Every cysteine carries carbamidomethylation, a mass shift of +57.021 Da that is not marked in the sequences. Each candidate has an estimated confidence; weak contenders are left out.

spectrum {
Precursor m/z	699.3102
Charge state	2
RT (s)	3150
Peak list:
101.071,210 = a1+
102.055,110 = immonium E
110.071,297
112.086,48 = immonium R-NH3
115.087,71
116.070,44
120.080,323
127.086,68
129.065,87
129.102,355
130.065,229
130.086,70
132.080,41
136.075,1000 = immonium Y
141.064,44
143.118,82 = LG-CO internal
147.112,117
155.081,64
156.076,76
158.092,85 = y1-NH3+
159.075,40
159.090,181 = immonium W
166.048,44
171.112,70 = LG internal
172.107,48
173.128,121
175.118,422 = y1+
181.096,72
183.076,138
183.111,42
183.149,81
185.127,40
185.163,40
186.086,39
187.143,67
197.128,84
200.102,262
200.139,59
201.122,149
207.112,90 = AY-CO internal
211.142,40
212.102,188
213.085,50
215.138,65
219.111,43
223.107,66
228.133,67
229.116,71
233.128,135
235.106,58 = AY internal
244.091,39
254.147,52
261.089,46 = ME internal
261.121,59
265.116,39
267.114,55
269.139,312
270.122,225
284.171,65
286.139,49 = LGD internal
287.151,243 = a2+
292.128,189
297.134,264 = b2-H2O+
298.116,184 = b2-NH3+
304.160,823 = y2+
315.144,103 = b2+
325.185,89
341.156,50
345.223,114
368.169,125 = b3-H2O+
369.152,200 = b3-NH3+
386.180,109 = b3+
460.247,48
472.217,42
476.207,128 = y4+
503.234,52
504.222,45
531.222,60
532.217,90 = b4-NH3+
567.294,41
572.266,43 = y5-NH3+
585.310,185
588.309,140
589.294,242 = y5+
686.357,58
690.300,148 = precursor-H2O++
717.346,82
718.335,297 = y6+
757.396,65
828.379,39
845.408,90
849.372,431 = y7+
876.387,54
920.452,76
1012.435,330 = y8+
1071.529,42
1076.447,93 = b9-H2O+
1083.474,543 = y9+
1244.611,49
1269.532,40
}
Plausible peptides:
1) QWAYMELGDER	99%
Mods: none | Chemical formula: C61H88N16O20S | Mass error: -1.6 ppm | Intensity explained: 52% | Cleavages seen: 8 of 10 | Source protein: Acetyl-coa carboxylase (ACC1, B7G7S4) | Protein's organism: Phaeodactylum tricornutum

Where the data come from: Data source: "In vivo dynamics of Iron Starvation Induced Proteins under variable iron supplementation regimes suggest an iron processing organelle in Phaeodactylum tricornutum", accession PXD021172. Sample: Phaeodactylum tricornutum. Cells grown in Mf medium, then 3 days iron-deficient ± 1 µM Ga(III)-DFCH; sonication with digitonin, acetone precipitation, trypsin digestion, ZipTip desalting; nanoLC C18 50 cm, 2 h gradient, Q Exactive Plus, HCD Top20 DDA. Sample conditions: material: cells. Protease for the digest: trypsin. Data acquired on Q Exactive Plus.